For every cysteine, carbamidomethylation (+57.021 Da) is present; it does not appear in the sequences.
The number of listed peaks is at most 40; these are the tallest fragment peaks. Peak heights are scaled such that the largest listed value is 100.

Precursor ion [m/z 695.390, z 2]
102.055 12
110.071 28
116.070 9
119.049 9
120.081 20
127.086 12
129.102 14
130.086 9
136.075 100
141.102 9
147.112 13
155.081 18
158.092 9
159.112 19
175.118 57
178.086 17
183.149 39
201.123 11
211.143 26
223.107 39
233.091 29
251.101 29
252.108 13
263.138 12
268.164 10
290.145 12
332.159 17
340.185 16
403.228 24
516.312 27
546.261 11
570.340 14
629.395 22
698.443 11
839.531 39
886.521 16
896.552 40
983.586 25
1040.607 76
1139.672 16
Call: YSVGSGPILIIDR
ID confidence: almost certain
Modified residues: none
Elemental formula: C63H104N16O19
Monoisotopic mass: 1388.7664 Da
Intensity explained: 73%
Cleavages seen: 10 of 12
Species: Brugia malayi
Peak assignments: y1 175.118, y2 290.145, y3 403.228, y4 516.312, y5 629.395, y7 839.531, y8 896.552, y9 983.586, y10 1040.607, y11 1139.672, y11++ 570.340, b2 251.101, y1-NH3 158.092, b2-H2O 233.091, b3-H2O 332.159, a2 223.107, int GP-CO 127.086, int GP 155.081, int PI-CO 183.149, int PI 211.143, int GPI 268.164, imm Y 136.075

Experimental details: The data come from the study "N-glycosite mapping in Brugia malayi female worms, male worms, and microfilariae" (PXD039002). Sampled organism(s): Brugia malayi. The proteins had been digested by trypsin. The mass spectrometer used was Q Exactive, with HCD as the fragmentation method.